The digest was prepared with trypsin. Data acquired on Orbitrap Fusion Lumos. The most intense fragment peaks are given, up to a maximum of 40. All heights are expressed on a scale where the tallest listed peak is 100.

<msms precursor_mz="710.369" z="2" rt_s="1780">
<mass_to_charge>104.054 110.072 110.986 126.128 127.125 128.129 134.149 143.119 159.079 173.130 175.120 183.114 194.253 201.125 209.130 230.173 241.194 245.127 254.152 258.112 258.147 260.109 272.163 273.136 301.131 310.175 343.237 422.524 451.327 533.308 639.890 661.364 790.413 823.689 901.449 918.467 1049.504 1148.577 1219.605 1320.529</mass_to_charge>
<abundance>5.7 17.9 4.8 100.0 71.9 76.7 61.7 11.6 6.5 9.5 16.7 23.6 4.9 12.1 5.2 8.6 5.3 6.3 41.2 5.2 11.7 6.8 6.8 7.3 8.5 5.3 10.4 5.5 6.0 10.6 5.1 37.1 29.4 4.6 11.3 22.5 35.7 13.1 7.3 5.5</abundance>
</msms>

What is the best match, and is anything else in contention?
ISAVMQEGAASLSR (confidence 0.99)

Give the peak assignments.
mz,ion
104.05,imm(M)
173.13,a2+
175.12,y1+
183.11,b2-H2O+
201.13,b2+
245.13,y2-NH3+
254.15,b3-H2O+
258.15,int SAV
272.16,b3+
533.31,y5+
661.36,y7+
790.41,y8+
901.45,y9-NH3+
918.47,y9+
1049.50,y10+
1148.58,y11+
1219.61,y12+

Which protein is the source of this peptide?
Rho GTPase-activating protein 32 (Arhgap32, Q811P8), residues 571 to 584.

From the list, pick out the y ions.
y1, y5, y7, y8, y9, y10, y11 and y12.

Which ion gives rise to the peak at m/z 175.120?
The peak at m/z 175.120 is assigned to y1+, which represents the last residue (R), charge 1+.

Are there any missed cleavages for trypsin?
Count: 0.